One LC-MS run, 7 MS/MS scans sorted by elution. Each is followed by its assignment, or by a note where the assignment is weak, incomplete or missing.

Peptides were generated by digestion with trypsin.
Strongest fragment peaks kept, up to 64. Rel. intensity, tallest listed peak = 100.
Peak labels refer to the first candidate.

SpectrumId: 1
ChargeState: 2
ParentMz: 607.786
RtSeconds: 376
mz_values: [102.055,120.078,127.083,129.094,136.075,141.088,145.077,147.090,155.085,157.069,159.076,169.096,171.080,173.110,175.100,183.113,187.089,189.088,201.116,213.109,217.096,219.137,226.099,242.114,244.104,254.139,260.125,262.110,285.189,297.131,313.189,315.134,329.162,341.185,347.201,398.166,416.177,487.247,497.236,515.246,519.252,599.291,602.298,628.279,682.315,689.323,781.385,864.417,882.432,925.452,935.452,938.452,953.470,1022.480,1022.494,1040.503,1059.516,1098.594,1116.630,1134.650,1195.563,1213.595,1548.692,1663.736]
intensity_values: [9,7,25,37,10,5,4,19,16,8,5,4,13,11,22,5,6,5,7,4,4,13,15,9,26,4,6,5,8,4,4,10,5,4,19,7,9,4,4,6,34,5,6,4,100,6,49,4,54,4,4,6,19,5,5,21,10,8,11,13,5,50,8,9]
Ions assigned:
| m/z | ion |
|---|---|
| 136.075 | imm(Y) |
| 159.076 | internal SA |
| 242.114 | internal SAT-H2O |
| 260.125 | internal SAT |
| 347.201 | y3+ |
| 416.177 | b5-H2O+ |
| 515.246 | b6-H2O+ |
| 519.252 | y5+ |
| 682.315 | y6+ |
| 781.385 | y7+ |
| 864.417 | y8-H2O+ |
| 882.432 | y8+ |
| 935.452 | y9-H2O+ |
| 953.470 | y9+ |
| 1022.494 | y10-H2O+ |
| 1040.503 | y10+ |
Best candidate: SSSATVYGDATR (99%)
Matched intensity: 43%
Measured neutral mass: 1213.557 Da

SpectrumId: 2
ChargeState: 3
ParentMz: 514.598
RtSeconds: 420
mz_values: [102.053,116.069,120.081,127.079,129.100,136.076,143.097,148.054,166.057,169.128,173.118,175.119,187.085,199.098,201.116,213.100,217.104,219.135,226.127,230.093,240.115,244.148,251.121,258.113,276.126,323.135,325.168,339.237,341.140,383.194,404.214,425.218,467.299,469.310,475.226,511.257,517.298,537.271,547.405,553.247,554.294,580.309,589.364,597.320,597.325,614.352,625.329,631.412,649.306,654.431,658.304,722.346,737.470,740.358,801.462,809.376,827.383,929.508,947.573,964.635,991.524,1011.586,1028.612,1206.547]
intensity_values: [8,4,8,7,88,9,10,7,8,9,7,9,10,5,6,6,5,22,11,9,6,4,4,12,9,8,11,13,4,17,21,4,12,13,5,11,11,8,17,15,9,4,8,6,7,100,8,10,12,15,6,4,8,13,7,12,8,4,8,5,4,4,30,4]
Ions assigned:
| m/z | ion |
|---|---|
| 339.237 | internal PLK |
| 383.194 | internal PVAD |
| 404.214 | y3+ |
| 467.299 | internal PLKQ |
| 517.298 | y4+ |
| 537.271 | b5-NH3+ |
| 554.294 | b5+ |
| 597.325 | y5-NH3+ |
| 614.352 | y5+ |
| 625.329 | b6+ |
| 722.346 | b7-H2O+ |
| 740.358 | b7+ |
| 809.376 | b8-H2O+ |
| 827.383 | b8+ |
Best candidate: DNKPVADSTPLKQE (99%)
Matched intensity: 33%
Measured neutral mass: 1540.772 Da

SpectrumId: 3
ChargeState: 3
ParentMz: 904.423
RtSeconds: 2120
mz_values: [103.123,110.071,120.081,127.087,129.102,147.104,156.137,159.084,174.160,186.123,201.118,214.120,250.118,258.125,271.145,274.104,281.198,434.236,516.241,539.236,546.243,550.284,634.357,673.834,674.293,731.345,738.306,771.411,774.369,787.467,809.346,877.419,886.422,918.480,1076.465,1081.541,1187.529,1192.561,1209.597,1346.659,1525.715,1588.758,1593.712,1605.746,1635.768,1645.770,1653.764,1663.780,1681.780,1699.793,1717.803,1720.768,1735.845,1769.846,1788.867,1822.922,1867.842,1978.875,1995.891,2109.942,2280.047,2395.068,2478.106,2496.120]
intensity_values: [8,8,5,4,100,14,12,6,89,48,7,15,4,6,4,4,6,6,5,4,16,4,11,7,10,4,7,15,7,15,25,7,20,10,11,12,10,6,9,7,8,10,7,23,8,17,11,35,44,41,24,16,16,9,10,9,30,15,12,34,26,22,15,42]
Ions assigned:
| m/z | ion |
|---|---|
| 110.071 | imm(H) |
| 120.081 | imm(F) |
| 186.123 | a2+ |
| 214.120 | b2+ |
| 274.104 | internal TDG |
| 434.236 | y4+ |
| 634.357 | y6+ |
| 673.834 | y11++ |
| 731.345 | y12++ |
| 771.411 | y7+ |
| 918.480 | y8+ |
| 1081.541 | y9+ |
| 1209.597 | y10+ |
| 1346.659 | y11+ |
| 1605.746 | y14+ |
| 1720.768 | y15+ |
| 1867.842 | y16+ |
| 1978.875 | y17-NH3+ |
| 1995.891 | y17+ |
| 2109.942 | y18+ |
| 2280.047 | y20+ |
| 2395.068 | y21+ |
| 2478.106 | y22-H2O+ |
| 2496.120 | y22+ |
Best candidate: NVTDGLNQFDGSDHQYFHSIASTR picked at isotope +2 (90%)
Matched intensity: 38%
Measured neutral mass: 2710.247 Da (M+2 peak)

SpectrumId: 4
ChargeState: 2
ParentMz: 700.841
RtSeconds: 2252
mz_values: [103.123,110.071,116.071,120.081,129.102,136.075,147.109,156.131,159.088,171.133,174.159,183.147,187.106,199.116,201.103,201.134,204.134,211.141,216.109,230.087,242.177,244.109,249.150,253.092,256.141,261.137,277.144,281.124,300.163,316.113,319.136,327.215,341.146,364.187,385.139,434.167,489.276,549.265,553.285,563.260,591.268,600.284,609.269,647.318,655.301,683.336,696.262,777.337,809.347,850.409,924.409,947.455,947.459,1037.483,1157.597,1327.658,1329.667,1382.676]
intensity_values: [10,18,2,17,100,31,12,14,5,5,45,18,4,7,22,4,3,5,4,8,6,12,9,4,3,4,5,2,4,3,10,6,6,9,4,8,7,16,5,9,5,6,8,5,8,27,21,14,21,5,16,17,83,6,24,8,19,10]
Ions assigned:
| m/z | ion |
|---|---|
| 120.081 | imm(F) |
| 129.102 | y1-H2O+ |
| 136.075 | imm(Y) |
| 187.106 | y2-NH3+ |
| 204.134 | y2+ |
| 364.187 | b3+ |
| 777.337 | y8+ |
| 924.409 | y9+ |
| 1037.483 | y10+ |
Best candidate: SIYLFTGNDAN(+0.98)GK (45%) or SIYLFTGN(+0.98)DANGK (20%)
Measured neutral mass: 1399.667 Da

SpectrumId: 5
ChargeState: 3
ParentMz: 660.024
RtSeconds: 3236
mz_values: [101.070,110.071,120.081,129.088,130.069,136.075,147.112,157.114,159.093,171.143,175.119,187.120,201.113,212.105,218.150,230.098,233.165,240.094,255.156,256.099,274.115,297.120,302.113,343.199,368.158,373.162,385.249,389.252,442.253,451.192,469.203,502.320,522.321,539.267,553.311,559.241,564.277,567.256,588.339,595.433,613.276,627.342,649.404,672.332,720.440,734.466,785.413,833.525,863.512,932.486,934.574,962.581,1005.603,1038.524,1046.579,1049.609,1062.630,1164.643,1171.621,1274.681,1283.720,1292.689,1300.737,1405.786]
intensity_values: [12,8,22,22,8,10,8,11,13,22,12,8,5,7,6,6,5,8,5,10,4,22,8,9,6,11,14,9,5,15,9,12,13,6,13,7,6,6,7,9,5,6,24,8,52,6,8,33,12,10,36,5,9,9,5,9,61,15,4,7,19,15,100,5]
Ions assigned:
| m/z | ion |
|---|---|
| 101.070 | imm(Q) |
| 110.071 | imm(H) |
| 159.093 | imm(W) |
| 175.119 | y1+ |
| 385.249 | y3+ |
| 522.321 | y4+ |
| 734.466 | y6+ |
| 863.512 | y7+ |
| 962.581 | y8+ |
| 1049.609 | y9+ |
| 1164.643 | y10+ |
| 1274.681 | y11-H2O+ |
| 1292.689 | y11+ |
| 1405.786 | y12+ |
Best candidate: VVDWALQDSVELVHPIR picked at isotope +2 (99%)
Matched intensity: 17%
Measured neutral mass: 1977.050 Da (M+2 peak)

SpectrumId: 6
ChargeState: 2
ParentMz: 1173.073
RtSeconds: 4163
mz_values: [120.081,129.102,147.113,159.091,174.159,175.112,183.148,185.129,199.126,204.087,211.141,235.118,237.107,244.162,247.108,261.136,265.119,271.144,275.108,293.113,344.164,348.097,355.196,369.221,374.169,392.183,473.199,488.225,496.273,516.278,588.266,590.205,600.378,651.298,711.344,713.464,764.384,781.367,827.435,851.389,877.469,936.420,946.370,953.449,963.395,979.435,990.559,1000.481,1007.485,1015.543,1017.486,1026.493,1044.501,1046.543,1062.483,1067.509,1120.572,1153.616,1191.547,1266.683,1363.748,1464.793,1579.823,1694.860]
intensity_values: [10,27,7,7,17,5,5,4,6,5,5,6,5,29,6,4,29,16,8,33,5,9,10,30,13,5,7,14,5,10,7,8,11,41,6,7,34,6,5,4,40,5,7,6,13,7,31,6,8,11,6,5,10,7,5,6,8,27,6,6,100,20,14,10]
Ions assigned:
| m/z | ion |
|---|---|
| 129.102 | y1-H2O+ |
| 147.113 | y1+ |
| 244.162 | y2+ |
| 265.119 | a2+ |
| 293.113 | b2+ |
| 355.196 | y3-H2O+ |
| 374.169 | b3-H2O+ |
| 392.183 | b3+ |
| 600.378 | internal PLYII |
| 651.298 | y5+ |
| 713.464 | internal PLYIII |
| 764.384 | y6+ |
| 877.469 | y7+ |
| 990.559 | y8+ |
| 1026.493 | y18++ |
| 1153.616 | y9+ |
| 1266.683 | y10+ |
| 1363.748 | y11+ |
| 1464.793 | y12+ |
| 1579.823 | y13+ |
| 1694.860 | y14+ |
Best candidate: EYVGSNDDTPLYIIIYDEPK picked at isotope +1 (98%)
Matched intensity: 60%
Measured neutral mass: 2344.131 Da (M+1 peak)

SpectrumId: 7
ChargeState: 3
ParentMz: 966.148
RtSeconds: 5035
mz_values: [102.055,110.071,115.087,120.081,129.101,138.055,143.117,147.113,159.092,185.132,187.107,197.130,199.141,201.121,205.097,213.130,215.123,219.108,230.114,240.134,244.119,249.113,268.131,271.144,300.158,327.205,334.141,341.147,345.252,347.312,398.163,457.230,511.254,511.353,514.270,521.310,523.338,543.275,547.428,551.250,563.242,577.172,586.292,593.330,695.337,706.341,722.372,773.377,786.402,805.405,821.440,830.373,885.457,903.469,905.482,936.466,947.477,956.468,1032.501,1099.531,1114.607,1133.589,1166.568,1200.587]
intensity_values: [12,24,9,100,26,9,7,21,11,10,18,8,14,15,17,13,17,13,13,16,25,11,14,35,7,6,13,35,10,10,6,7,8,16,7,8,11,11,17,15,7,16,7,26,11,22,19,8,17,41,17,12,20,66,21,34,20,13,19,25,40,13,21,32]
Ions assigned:
| m/z | ion |
|---|---|
| 102.055 | imm(E) |
| 110.071 | imm(H) |
| 120.081 | imm(F) |
| 129.101 | y1-H2O+ |
| 147.113 | y1+ |
| 205.097 | b2+ |
| 300.158 | internal ALD |
| 334.141 | b3+ |
| 563.242 | b5+ |
| 593.330 | y5+ |
| 722.372 | y6+ |
| 821.440 | y7+ |
| 936.466 | y8+ |
| 1099.531 | y9+ |
| 1200.587 | y10+ |
Best candidate: FGETQFVVSHYALDVTYDVEGFIEK picked at isotope +3 (90%)
Matched intensity: 33%
Measured neutral mass: 2895.422 Da (M+3 peak)